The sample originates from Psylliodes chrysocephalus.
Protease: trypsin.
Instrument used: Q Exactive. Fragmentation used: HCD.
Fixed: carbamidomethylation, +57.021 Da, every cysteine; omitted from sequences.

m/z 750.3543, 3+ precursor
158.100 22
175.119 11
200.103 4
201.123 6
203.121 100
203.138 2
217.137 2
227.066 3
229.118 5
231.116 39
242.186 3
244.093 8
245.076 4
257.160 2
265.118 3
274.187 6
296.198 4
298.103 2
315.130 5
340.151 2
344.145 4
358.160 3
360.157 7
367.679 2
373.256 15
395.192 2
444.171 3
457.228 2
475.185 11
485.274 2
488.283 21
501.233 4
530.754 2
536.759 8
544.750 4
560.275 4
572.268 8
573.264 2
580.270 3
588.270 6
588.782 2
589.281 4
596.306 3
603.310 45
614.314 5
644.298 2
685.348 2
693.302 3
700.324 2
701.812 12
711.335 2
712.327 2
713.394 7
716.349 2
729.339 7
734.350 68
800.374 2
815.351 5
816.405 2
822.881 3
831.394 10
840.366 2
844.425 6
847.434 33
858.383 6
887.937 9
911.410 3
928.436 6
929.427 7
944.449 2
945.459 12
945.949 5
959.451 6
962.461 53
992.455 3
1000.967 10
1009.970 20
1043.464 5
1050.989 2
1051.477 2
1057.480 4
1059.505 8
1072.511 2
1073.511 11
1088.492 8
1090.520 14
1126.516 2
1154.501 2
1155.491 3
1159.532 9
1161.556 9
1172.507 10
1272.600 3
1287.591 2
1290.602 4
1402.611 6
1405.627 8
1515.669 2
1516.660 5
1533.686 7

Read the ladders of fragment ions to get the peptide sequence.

The precursor has m/z 750.3543 and charge 3+, which gives a neutral mass of 2248.041 Da.

Series: y; read from: C-terminus; start: water plus a proton (19.018):
y1 175.119: +156.101 = R
y2 274.187: +99.068 = V
y3 373.256: +99.069 = V
y4 488.283: +115.027 = D
y5 603.310: +115.027 = D
y6 734.350: +131.040 = M
y7 847.434: +113.084 = L/I
y8 962.461: +115.027 = D
y9 1090.520: +128.059 = Q
y10 1161.556: +71.036 = A
y11 1290.602: +129.046 = E
y12 1405.627: +115.025 = D
y13 1533.686: +128.059 = Q
Step from the final y ion to the whole peptide (MH+): 715.36 = a stretch of undetermined residues

Take a proton (1.007) as the start and read the b series from the N-terminus:
b2 231.116: +230.109 = possibly E + T, or M + V
b3 360.157: +129.041 = E
b4 475.185: +115.028 = D
b5 588.270: +113.085 = L/I
b7 844.425: +256.155 = possibly K + Q
b8 959.451: +115.026 = D
b9 1088.492: +129.041 = E
b10 1159.532: +71.040 = A
b11 1287.591: +128.059 = Q
b12 1402.611: +115.020 = D

Given the precursor mass, the b ion at 588.270 and the y ion at 1533.686 break bonds that are 128.10 apart: K

Sequence with mass gaps: [230.109 Da]EDLKQDEAQDLMDDVVR. Each L may be isoleucine.

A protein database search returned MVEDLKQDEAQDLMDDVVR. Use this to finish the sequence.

230.109 = MV (calculated 230.109)
The peptide's calculated mass is 2248.035 Da.

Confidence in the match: very strong
Annotation:
| m/z | ion |
|---|---|
| 203.121 | a2+ |
| 734.350 | y6+ |
| 962.461 | y8+ |
| 603.310 | y5+ |
| 231.116 | b2+ |
| 847.434 | y7+ |
| 488.283 | y4+ |
| 1009.970 | y17++ |
| 373.256 | y3+ |
| 1090.520 | y9+ |
| 701.812 | b12++ |
| 175.119 | y1+ |
| 475.185 | b4+ |
| 1000.967 | y17-H2O++ |
| 831.394 | y14++ |
| 887.937 | y15++ |
| 1161.556 | y10+ |
| 1159.532 | b10+ |
| 244.093 | QD internal |
| 1088.492 | b9+ |
| 536.759 | y9-H2O++ |
| 1059.505 | y18++ |
| 1405.627 | y12+ |
| 360.157 | b3+ |
| 1533.686 | y13+ |
| 1402.611 | b12+ |
| 201.123 | VE-CO internal |
| 588.270 | b5+ |
| 844.425 | b7+ |
| 274.187 | y2+ |
| 959.451 | b8+ |
| 315.130 | AQD internal |
| 229.118 | VE internal |
| 1516.660 | y13-NH3+ |
| 245.076 | ED internal |
| 344.145 | VED internal |
| 200.103 | AQ internal |
| 1290.602 | y11+ |
| 544.750 | b9++ |
| 501.233 | KQDE internal |
| 560.275 | a5+ |
| 444.171 | QDEA internal |
| 242.186 | LK internal |
| 227.066 | ED-H2O internal |
| 1272.600 | y11-H2O+ |
| 358.160 | EDL internal |
| 822.881 | y14-NH3++ |
| 693.302 | b12-NH3++ |
| 580.270 | b10++ |
| 1072.511 | y9-H2O+ |
| 485.274 | DLKQ internal |
| 367.679 | y6++ |
| 257.160 | y2-NH3+ |
| 644.298 | b11++ |
| 340.151 | EDL-H2O internal |
| 457.228 | VEDL internal |
| 944.449 | y8-H2O+ |
| 1050.989 | y18-NH3++ |
| 1287.591 | b11+ |